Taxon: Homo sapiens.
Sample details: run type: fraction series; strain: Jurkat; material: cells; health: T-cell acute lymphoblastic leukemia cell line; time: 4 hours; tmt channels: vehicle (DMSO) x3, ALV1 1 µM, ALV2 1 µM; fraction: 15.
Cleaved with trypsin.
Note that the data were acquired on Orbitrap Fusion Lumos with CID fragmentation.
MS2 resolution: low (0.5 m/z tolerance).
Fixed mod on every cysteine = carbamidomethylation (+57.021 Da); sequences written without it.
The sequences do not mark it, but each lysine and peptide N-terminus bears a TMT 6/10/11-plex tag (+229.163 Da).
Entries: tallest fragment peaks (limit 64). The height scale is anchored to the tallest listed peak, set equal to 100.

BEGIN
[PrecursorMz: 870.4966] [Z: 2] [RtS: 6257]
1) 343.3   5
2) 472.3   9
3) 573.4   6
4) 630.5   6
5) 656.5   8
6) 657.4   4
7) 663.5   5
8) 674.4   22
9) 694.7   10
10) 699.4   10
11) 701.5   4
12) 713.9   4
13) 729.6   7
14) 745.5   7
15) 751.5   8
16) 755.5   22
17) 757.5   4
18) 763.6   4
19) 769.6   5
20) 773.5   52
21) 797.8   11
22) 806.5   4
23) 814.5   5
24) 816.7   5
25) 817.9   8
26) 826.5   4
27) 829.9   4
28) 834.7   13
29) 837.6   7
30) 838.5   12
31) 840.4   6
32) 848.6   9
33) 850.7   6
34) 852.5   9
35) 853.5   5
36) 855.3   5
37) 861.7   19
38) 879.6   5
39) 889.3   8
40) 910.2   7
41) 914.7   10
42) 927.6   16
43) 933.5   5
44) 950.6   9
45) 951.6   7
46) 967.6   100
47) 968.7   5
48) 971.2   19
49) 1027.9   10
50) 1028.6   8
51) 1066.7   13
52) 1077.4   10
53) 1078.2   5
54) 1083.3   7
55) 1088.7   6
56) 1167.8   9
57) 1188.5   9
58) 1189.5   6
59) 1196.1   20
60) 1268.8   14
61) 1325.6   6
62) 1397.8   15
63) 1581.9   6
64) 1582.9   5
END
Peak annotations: {"343.3": "b1", "472.3": "b2", "573.4": "b3", "656.5": "b4-H2O", "674.4": "b4", "699.4": "y13++", "745.5": "a5", "755.5": "b5-H2O or y7-H2O", "773.5": "y7 or b5", "852.5": "b6-H2O or y8-H2O", "861.7": "prec-H2O++", "950.6": "y9-NH3", "951.6": "y9-NH3 isotope", "967.6": "y9", "968.7": "y9 isotope", "1066.7": "y10", "1167.8": "y11", "1268.8": "y12", "1397.8": "y13"}
Putative peptide: IETTVPPSGLNLNR
Posterior probability: 0.90
Elemental formula: C73[13C]4H131N20[15N]O24; Bond coverage: 5 of 13; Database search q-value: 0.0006; Protein: DNA (cytosine-5)-methyltransferase 1 (DNMT1, P26358); Protein positions: 531-544; Organism: Homo sapiens; Order not fixed by the main ion series: P6-R14